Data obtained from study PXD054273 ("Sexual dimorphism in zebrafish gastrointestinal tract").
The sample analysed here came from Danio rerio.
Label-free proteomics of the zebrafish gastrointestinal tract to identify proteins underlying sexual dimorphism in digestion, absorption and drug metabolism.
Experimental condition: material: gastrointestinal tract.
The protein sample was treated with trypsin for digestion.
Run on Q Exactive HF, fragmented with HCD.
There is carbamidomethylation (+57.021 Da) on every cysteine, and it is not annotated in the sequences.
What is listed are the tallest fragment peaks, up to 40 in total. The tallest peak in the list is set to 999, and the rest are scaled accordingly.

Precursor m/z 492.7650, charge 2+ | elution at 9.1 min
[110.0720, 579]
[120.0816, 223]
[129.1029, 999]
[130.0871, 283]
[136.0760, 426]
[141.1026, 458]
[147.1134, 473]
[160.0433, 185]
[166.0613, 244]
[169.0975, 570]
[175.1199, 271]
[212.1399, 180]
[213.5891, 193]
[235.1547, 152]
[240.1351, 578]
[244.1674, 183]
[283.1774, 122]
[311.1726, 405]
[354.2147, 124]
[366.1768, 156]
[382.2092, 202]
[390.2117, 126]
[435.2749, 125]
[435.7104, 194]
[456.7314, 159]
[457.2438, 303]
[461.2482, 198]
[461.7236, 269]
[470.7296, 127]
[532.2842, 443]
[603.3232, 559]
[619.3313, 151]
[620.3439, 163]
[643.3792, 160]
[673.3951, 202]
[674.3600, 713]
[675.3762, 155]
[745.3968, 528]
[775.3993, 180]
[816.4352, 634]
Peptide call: APAAAAAAASGR (0.99)
Calculated mass: 983.5148 Da; Explained intensity: 52%; Bond coverage: 9 of 11; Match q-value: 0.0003; Termini: one end was not made by the enzyme; Order not fixed by the main ion series: A9-G11
Marked peaks:
[110.0720, 579] unknown
[120.0816, 223] unknown
[129.1029, 999] unknown
[130.0871, 283] unknown
[136.0760, 426] unknown
[141.1026, 458] a2
[147.1134, 473] unknown
[160.0433, 185] unknown
[166.0613, 244] unknown
[169.0975, 570] b2
[175.1199, 271] y1
[212.1399, 180] a3
[213.5891, 193] unknown
[235.1547, 152] unknown
[240.1351, 578] b3
[244.1674, 183] unknown
[283.1774, 122] a4
[311.1726, 405] b4
[354.2147, 124] a5
[366.1768, 156] unknown
[382.2092, 202] b5
[390.2117, 126] y4
[435.2749, 125] unknown
[435.7104, 194] unknown
[456.7314, 159] unknown
[457.2438, 303] y11^2
[461.2482, 198] y5
[461.7236, 269] unknown
[470.7296, 127] unknown
[532.2842, 443] y6
[603.3232, 559] y7
[619.3313, 151] unknown
[620.3439, 163] unknown
[643.3792, 160] unknown
[673.3951, 202] unknown
[674.3600, 713] y8
[675.3762, 155] unknown
[745.3968, 528] y9
[775.3993, 180] unknown
[816.4352, 634] y10